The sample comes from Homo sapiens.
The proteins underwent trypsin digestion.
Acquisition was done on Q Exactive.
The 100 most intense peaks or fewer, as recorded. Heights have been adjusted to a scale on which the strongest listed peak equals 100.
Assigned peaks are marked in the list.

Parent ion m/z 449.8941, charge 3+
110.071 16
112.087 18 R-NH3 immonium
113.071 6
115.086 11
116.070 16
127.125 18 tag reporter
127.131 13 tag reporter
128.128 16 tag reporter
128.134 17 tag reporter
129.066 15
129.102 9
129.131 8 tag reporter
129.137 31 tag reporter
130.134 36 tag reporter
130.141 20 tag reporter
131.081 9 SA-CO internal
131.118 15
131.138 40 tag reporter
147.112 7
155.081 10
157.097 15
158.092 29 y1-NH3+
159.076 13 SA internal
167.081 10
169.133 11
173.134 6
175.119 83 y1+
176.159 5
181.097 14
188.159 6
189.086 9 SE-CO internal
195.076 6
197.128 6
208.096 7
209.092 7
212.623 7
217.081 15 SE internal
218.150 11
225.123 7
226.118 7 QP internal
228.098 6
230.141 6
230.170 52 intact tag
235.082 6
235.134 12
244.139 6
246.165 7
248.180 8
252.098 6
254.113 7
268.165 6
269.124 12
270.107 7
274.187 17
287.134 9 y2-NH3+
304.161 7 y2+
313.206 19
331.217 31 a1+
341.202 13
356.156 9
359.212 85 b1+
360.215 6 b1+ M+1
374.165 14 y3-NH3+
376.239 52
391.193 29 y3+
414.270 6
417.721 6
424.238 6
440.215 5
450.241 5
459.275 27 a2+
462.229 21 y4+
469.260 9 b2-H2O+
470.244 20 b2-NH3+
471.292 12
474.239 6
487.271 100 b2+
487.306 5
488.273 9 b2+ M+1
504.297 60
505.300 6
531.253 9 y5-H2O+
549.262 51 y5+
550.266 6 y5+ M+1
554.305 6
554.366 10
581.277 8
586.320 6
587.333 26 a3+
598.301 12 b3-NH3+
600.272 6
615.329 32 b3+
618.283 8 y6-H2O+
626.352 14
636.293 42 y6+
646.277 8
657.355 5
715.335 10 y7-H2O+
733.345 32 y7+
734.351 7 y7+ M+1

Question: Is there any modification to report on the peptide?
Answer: Yes, list a TMT 6/10/11-plex tag on the N-terminus.

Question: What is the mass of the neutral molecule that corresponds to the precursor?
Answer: Computed: 1346.660 Da. Method: (m/z − 1.00728) × 3.

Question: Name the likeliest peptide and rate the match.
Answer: [TMT6plex]-EQQPSSASER
Posterior probability: 0.99

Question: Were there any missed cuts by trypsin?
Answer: No, none.

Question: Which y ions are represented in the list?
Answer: y1, y2, y3, y4, y5, y6 and y7.

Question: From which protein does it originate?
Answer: Nucleoprotein TPR (TPR, P12270), residues 2056 to 2065.